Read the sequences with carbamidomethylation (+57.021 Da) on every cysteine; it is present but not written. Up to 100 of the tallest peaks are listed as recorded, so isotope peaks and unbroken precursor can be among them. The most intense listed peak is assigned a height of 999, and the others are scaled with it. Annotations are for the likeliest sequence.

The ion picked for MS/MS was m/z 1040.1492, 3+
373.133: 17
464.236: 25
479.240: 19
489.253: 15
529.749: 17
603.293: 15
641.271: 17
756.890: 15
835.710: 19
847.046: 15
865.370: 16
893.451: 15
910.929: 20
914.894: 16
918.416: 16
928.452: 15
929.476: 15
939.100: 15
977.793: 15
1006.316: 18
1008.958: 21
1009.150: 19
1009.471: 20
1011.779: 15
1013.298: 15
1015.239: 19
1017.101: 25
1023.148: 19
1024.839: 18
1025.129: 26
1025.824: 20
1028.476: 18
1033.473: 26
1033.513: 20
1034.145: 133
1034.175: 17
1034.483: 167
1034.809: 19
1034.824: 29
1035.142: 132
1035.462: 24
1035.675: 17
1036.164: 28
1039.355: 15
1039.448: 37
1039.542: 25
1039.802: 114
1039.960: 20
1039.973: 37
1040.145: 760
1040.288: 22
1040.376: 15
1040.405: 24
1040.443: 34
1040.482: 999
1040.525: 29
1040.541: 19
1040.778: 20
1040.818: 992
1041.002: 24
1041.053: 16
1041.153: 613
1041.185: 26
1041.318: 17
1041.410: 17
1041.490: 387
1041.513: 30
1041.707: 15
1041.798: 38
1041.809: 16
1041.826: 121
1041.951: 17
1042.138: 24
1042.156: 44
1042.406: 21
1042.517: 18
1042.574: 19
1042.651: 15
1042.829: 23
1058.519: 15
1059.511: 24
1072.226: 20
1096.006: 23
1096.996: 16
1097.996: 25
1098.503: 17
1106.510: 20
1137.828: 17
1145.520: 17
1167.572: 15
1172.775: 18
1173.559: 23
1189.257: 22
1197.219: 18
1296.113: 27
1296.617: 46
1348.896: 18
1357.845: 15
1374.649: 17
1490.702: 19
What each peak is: y7 at 893.451, y16^2 at 1008.958, b3 +QDE at 373.133, y18-NH3^2 at 1106.510, prec-H2O^3 at 1034.145, prec^3 at 1040.145, prec-H2O^3+i at 1034.483, prec-H2O^3+2i at 1034.809, prec-H2O^3+2i at 1034.824
Peptide call: QDEGVTEMIVERGDNEFYIDQFNIEK [90%]
Modifications: none; Molecular formula: C135H204N34O49S; Theoretical neutral mass: 3117.4237 Da; Error: +0.7 ppm; Share of listed intensity explained: 19%; Bonds covered: 3 of 25; Source protein: GTP-binding protein (NEF87_004658, A0ABY6HXW9); Position in protein: 270-295; Order not fixed by the main ion series: Q1-E3, G4-V10, E11-I19, D20-K26

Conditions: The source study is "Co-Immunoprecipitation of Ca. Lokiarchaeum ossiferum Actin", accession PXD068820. Sampled organism(s): Candidatus Lokiarchaeum ossiferum. Conditions of this sample: material: formaldehyde-crosslinked cell lysate; treatment: anti-Lokiactin antibody pull-down; extract: immunoprecipitation, on-bead digest. The digest was prepared with trypsin. Data acquired on timsTOF HT.